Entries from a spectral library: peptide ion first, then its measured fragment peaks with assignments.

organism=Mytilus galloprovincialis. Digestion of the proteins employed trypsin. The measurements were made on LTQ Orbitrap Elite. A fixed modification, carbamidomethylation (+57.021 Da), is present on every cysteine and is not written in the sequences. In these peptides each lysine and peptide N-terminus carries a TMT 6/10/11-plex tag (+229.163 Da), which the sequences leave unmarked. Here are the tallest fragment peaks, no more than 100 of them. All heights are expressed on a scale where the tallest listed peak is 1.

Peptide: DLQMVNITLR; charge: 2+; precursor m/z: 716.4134
102.198 0.02; 104.053 0.07 <imm(M)>; 107.723 0.03; 108.293 0.02
110.071 0.02; 115.086 0.02; 116.260 0.03; 116.302 0.03
119.824 0.02; 120.080 0.06; 121.968 0.02; 131.840 0.03
132.141 0.03; 141.190 0.02; 158.092 0.05 <y1-NH3>; 168.819 0.02
172.239 0.03; 175.119 0.31 <y1>; 187.144 0.07; 188.160 0.05
192.593 0.02; 194.715 0.02; 194.836 0.02; 194.898 0.02
213.859 0.02; 214.119 0.04; 215.139 0.06; 217.547 0.02
220.044 0.02; 221.728 0.03; 228.134 0.03; 228.364 0.02
230.169 0.22 <tag ion>; 243.447 0.03; 250.728 0.02; 251.247 0.74
257.255 0.55; 261.268 0.70; 271.176 0.06 <y2-NH3>; 273.212 0.11
288.203 0.06 <y2>; 316.485 0.03; 345.158 0.03 <internal MVN>; 345.197 0.36 <b1>
350.270 0.03; 357.174 0.03; 357.701 0.03; 375.996 0.03
389.248 0.03 <y3>; 430.285 0.12 <a2>; 458.280 0.12 <b2>; 460.219 0.03
462.338 0.03; 475.307 0.03; 502.332 0.06 <y4>; 558.342 0.08 <a3>
574.964 0.03; 586.339 0.56 <b3>; 605.325 0.04; 616.374 0.06 <y5>
633.563 0.04; 658.187 0.04; 659.318 0.04; 671.235 0.03
675.344 0.03; 683.202 0.04; 689.385 0.04; 696.823 0.04
702.406 0.04; 708.585 0.03; 745.354 0.04; 777.425 0.04
798.415 0.05; 816.447 0.35 <b5>; 846.488 0.17 <y7>; 886.458 0.04
894.413 0.04; 902.490 0.07 <a6>; 930.082 0.03; 930.490 0.63 <b6>
943.016 0.04; 944.653 0.05; 974.543 0.22 <y8>; 1015.571 0.06
1043.576 0.11 <b7>; 1087.627 0.72 <y9>; 1106.275 0.04; 1126.612 0.06 <b8-H2O>
1177.230 0.04; 1202.654 0.15; 1229.653 0.08; 1230.656 0.08
1257.656 0.08; 1259.663 0.06; 1273.690 0.31; 1274.692 1.00
1277.700 0.74; 1359.643 0.05; 1391.269 0.05; 1402.794 0.05
Estimated confidence: 0.99